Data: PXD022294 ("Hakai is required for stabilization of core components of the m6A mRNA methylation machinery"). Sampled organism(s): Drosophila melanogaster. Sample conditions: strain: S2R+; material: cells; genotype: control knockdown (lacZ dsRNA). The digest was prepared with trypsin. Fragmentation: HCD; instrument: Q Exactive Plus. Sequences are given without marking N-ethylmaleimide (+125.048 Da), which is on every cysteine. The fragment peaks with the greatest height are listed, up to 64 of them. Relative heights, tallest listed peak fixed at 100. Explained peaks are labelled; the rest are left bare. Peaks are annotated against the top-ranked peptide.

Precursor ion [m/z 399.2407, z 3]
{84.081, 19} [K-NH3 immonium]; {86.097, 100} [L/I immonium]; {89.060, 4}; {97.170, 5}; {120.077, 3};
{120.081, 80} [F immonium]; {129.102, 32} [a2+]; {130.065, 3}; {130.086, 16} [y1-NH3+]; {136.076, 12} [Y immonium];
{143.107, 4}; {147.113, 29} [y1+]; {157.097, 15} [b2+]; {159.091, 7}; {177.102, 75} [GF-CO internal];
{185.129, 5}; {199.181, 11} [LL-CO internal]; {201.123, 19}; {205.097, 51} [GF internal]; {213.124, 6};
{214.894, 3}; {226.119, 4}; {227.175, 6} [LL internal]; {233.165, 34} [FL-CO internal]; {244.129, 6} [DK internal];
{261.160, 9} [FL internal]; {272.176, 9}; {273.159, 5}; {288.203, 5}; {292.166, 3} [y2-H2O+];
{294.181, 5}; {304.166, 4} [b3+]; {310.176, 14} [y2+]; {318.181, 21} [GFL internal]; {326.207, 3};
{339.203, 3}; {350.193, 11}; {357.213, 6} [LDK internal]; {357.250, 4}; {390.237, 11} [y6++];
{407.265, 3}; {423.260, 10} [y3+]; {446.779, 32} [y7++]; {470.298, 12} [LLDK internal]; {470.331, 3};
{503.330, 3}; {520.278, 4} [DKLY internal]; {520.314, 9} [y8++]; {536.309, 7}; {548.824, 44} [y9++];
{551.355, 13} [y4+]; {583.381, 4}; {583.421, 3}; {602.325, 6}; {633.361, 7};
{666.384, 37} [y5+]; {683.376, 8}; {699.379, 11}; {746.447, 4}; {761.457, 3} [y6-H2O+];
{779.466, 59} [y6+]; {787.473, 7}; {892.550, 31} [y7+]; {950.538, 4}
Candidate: VGFLLDKLYK
Match probability: 0.99
Mods: none; Formula: C59H94N12O14; Monoisotopic mass: 1194.7012 Da; Explained intensity: 82%; Bonds covered: 9 of 9; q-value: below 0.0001; From protein: RNA helicase (Gem3, Q9V3C4); Residues: 792-801; Organism: Drosophila melanogaster; Neutral mass: 1194.700 Da; Stretches of unproven order: none